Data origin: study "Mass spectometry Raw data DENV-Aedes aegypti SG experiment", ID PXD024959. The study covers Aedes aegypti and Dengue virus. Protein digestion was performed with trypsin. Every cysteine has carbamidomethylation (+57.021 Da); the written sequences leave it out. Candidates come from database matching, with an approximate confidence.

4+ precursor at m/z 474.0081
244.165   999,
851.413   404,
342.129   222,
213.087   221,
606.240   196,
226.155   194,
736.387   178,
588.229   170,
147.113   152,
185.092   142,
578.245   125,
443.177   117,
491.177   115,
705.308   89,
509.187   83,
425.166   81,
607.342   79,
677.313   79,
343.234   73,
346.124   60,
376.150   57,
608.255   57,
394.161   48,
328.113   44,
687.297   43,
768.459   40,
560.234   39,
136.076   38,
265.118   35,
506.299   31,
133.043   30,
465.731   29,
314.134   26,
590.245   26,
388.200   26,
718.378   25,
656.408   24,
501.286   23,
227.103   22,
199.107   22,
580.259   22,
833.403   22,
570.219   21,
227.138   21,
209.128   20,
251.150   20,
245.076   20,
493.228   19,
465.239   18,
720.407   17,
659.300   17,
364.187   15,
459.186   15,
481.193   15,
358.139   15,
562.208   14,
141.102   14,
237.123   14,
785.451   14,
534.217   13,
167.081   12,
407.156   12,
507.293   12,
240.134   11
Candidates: {"KQMICDVLHPGLASVPK": "good, 90%"}
Modified residues: only the fixed ones; Elemental formula: C83H141N23O23S2; Error: +1.1 ppm; Explained intensity: 32%; Bonds covered: 6 of 16; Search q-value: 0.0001; Residues whose order the peaks leave open: K1-M3, C5-H9, P10-S14
Labelled peaks:
244.165   999 = y2,
851.413   404 = ?,
342.129   222 = ?,
213.087   221 = ?,
606.240   196 = ?,
226.155   194 = y2-H2O,
736.387   178 = ?,
588.229   170 = ?,
147.113   152 = y1,
185.092   142 = ?,
578.245   125 = ?,
443.177   117 = ?,
491.177   115 = ?,
705.308   89 = ?,
509.187   83 = ?,
425.166   81 = ?,
607.342   79 = ?,
677.313   79 = ?,
343.234   73 = y3,
346.124   60 = ?,
376.150   57 = ?,
608.255   57 = ?,
394.161   48 = ?,
328.113   44 = ?,
687.297   43 = ?,
768.459   40 = y8,
560.234   39 = ?,
136.076   38 = ?,
265.118   35 = ?,
506.299   31 = ?,
133.043   30 = immonium C(cam),
465.731   29 = ?,
314.134   26 = ?,
590.245   26 = ?,
388.200   26 = b3,
718.378   25 = ?,
656.408   24 = ?,
501.286   23 = b4,
227.103   22 = ?,
199.107   22 = ?,
580.259   22 = ?,
833.403   22 = ?,
570.219   21 = ?,
227.138   21 = y2-NH3,
209.128   20 = ?,
251.150   20 = ?,
245.076   20 = ?,
493.228   19 = ?,
465.239   18 = ?,
720.407   17 = ?,
659.300   17 = ?,
364.187   15 = ?,
459.186   15 = ?,
481.193   15 = ?,
358.139   15 = ?,
562.208   14 = ?,
141.102   14 = ?,
237.123   14 = ?,
785.451   14 = ?,
534.217   13 = ?,
167.081   12 = ?,
407.156   12 = ?,
507.293   12 = ?,
240.134   11 = b2-NH3